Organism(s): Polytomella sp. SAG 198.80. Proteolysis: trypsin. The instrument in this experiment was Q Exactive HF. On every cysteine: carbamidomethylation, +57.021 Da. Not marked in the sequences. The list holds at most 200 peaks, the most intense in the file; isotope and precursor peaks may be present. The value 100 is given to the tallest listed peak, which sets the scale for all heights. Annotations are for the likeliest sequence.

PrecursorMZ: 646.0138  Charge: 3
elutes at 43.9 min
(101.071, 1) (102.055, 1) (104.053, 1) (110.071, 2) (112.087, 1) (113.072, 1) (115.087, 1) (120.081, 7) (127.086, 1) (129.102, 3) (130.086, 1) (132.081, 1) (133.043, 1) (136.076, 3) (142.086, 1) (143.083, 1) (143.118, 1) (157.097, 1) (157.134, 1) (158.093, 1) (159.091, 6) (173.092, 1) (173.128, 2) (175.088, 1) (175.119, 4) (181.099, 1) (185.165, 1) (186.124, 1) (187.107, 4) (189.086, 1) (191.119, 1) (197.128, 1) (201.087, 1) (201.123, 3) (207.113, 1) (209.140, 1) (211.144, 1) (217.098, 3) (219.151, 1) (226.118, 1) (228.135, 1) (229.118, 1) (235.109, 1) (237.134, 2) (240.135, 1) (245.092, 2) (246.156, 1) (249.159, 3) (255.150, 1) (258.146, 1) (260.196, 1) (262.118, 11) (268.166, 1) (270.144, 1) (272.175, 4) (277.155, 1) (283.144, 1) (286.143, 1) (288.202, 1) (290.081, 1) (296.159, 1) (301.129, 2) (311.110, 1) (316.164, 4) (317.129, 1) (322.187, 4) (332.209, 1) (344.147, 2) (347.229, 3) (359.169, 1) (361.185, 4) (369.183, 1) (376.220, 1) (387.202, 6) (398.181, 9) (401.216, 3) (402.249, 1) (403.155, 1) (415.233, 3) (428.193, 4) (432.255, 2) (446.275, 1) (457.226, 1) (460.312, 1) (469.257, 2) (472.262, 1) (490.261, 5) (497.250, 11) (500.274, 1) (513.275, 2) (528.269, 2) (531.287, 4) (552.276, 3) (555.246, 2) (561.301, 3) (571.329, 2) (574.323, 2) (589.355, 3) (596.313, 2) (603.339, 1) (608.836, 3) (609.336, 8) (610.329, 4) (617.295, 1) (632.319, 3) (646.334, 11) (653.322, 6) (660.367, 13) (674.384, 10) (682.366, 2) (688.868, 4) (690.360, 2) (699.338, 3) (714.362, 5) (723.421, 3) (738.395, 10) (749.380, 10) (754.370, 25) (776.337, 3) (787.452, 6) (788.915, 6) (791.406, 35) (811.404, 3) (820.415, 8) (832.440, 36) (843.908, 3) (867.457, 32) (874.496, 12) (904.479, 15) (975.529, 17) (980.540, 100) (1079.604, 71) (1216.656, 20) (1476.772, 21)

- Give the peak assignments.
  102.055 (imm. E) | 110.071 (imm. H) | 112.087 (imm. R-NH3) | 120.081 (imm. F) | 136.076 (imm. Y) | 158.093 (y1-NH3) | 175.119 (y1) | 197.128 (int(VP)) | 209.140 (int(HV-CO)) | 226.118 (y3++) | 237.134 (int(HV)) | 245.092 (b2-NH3) | 262.118 (b2) | 301.129 (int(YH)) | 322.187 (y2) | 361.185 (b3) | 398.181 (int(PYH)) | 497.250 (int(VPYH)) | 552.276 (y4) | 608.836 (y10++) | 610.329 (int(PYHVI)) | 653.322 (y5) | 690.360 (y11++) | 723.421 (int(PYHVII)) | 754.370 (y6) | 867.457 (y7) | 980.540 (y8) | 1079.604 (y9) | 1216.656 (y10) | 1476.772 (y12)

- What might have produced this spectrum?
  FNVVPYHVIITTTEFR (very high)

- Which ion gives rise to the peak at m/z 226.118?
  At m/z 226.118: y3++, corresponding to the last 3 residues (EFR), charge 2+.

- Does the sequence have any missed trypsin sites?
  Zero missed sites.

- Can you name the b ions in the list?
  b2 and b3.